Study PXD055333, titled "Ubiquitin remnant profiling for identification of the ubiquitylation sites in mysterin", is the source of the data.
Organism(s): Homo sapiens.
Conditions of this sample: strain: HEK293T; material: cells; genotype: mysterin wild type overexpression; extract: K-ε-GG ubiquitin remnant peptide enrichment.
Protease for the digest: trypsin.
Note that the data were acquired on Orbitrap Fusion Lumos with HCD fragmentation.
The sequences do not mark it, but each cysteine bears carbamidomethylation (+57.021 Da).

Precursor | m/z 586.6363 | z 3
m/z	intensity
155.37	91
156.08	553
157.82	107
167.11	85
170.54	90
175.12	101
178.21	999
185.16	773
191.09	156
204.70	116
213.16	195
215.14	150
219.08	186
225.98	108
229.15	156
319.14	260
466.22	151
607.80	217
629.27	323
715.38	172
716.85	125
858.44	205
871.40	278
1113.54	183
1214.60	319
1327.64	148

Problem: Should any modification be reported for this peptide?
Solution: Yes. Modification(s): a diglycine remnant of ubiquitin on K7.

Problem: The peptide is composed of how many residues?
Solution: A total of 13 residues.

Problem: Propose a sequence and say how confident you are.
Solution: IVSMLTK[GG]ELYFYH (99%)

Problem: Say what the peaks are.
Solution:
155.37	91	?
156.08	553	y1+
157.82	107	?
167.11	85	?
170.54	90	?
175.12	101	?
178.21	999	?
185.16	773	a2+
191.09	156	internal-SM-CO
204.70	116	?
213.16	195	b2+
215.14	150	internal-LT
219.08	186	internal-SM
225.98	108	?
229.15	156	?
319.14	260	y2+
466.22	151	y3+
607.80	217	y8++
629.27	323	y4+
715.38	172	?
716.85	125	?
858.44	205	?
871.40	278	y6+
1113.54	183	y7+
1214.60	319	y8+
1327.64	148	y9+

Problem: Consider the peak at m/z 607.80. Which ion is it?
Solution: The signal at m/z 607.80 is annotated y8++: the last 8 residues (TKELYFYH), charge 2+.

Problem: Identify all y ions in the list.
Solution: y1, y2, y3, y4, y6, y7, y8 and y9.